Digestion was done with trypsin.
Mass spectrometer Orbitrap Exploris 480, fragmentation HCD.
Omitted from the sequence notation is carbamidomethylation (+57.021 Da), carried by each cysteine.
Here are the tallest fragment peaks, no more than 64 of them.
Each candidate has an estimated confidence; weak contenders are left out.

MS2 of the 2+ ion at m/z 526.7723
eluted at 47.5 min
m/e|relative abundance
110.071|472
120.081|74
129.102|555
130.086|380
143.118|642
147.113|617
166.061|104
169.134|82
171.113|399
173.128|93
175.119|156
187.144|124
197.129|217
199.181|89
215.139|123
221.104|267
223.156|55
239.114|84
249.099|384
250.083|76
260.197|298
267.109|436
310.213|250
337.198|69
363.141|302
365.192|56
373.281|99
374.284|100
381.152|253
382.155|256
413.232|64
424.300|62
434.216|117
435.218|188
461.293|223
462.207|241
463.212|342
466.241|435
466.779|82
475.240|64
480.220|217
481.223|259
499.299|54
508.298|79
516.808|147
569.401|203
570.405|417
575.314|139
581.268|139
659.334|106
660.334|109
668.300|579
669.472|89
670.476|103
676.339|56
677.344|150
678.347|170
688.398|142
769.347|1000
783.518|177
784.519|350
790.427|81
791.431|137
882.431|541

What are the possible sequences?
AVITSDGSFR (confidence 0.99)

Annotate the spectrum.
120.08 is F immonium | 143.12 is a2 | 171.11 is b2 | 175.12 is y1 | 466.24 is y4 | 581.27 is y5 | 668.30 is y6 | 769.35 is y7 | 882.43 is y8

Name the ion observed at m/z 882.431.
m/z 882.431 is due to y8, that is, the last 8 residues (ITSDGSFR), charge 1+.